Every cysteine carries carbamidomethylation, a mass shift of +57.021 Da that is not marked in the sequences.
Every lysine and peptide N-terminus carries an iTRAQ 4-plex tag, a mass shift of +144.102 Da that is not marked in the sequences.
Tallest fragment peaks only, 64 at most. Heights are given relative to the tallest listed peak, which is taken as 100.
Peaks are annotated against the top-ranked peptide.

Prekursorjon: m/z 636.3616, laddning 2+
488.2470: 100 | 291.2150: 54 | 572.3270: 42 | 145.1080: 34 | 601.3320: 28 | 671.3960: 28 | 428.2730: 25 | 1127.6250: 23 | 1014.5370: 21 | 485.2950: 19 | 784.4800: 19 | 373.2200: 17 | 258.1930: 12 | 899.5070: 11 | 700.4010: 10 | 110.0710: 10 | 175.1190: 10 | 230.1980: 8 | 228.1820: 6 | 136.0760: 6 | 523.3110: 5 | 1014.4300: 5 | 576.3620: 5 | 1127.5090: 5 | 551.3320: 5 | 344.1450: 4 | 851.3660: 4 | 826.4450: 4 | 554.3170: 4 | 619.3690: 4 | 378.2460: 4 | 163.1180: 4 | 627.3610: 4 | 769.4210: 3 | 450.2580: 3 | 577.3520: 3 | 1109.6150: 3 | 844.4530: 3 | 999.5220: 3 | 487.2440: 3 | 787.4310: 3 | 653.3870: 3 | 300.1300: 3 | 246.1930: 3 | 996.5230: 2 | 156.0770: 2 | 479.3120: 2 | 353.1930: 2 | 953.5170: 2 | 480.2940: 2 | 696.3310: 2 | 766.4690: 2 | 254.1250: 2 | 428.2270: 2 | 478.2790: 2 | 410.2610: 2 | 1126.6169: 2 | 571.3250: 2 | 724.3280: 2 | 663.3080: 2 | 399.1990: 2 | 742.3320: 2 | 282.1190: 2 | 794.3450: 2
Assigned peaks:
291.2150	y1
428.2730	y2
485.2950	y3
572.3270	y4
671.3960	y5
784.4800	y6
899.5070	y7
450.2580	y7++
1014.5370	y8
258.1930	b1
373.2200	b2
488.2470	b3
601.3320	b4
700.4010	b5
787.4310	b6
844.4530	b7
410.2610	y2-H2O
554.3170	y4-H2O
653.3870	y5-H2O
766.4690	y6-H2O
996.5230	y8-H2O
769.4210	b6-H2O
826.4450	b7-H2O
230.1980	a1
627.3610	p-H2O++
282.1190	int(SGH)
344.1450	int(DDI)
110.0710	H immonium
145.1080	tag ion
Candidate: IDDIVSGHK
Certainty: 0.99
Mods: only the fixed ones | Precursor error: -3.0 ppm | Share of listed intensity explained: 78% | From protein: T-complex protein 1 subunit gamma (Cct3, P80318) | Residues whose order the peaks leave open: none

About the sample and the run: The sample derives from Mus musculus. Recorded for this sample: material: sperm; itraq mix: Cmtm4 knockout and wild type. Cleaved with trypsin. The measurements were made on Q Exactive.